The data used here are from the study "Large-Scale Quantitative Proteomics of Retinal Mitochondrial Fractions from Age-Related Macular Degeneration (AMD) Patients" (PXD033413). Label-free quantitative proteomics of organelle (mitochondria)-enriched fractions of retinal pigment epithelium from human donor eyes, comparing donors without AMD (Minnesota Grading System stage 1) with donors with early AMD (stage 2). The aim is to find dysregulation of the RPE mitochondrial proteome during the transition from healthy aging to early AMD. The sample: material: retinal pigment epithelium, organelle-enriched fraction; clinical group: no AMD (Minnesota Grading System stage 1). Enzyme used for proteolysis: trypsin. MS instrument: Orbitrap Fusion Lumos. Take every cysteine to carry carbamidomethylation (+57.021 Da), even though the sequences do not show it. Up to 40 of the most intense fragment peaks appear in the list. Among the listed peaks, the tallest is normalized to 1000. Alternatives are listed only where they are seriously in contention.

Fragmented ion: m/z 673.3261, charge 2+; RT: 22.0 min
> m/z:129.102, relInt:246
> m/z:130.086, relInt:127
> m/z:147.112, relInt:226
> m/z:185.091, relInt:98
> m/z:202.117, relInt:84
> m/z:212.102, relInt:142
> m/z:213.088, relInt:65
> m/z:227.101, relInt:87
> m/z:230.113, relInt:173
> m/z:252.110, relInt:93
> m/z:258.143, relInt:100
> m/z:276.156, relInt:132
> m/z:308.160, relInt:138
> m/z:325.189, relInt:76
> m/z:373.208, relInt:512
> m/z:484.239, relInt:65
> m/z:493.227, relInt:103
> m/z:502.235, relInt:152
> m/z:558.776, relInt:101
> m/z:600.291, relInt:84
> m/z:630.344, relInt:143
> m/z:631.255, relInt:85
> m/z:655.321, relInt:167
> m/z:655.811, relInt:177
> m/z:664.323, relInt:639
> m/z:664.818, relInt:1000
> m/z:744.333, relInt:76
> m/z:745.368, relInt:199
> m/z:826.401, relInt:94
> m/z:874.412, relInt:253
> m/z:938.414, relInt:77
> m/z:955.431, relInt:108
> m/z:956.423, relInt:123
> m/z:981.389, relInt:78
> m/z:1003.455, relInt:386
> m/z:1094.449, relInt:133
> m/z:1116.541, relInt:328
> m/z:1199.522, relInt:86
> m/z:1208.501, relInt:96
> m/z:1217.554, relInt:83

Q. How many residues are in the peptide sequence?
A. 11 residues.

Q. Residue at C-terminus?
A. K (lysine).

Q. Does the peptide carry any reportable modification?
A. The answer is no.

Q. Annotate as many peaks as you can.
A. 147.11: y1 +K, 276.16: y2 +E, 373.21: y3 +P, 630.34: y5 +KE, 745.37: y6 +D, 874.41: y7 +E, 1003.46: y8 +E, 502.24: y8^2, 1116.54: y9 +I, 558.78: y9^2, 230.11: b2 +QT, 129.10: y1-H2O, 130.09: y1-NH3, 258.14: y2-H2O, 484.24: y4-H2O, 493.23: y8-H2O^2, 600.29: y10-H2O^2, 212.10: b2-H2O, 213.09: b2-NH3, 325.19: b3-H2O, 826.40: b7-H2O, 955.43: b8-H2O, 956.42: b8-NH3, 202.12: a2, 664.32: precursor-H2O^2, 664.82: precursor-NH3^2, 227.10: internal EP

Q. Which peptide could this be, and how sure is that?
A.
* QTIEEDKEPEK 99%

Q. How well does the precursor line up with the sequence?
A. Error in ppm: -2.4 (calculated m/z 673.3277).

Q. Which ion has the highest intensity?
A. The peak at m/z 664.818 comes from precursor-NH3^2, that is, the whole peptide after loss of ammonia.

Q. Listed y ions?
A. y1, y2, y3, y5, y6, y7, y8 and y9.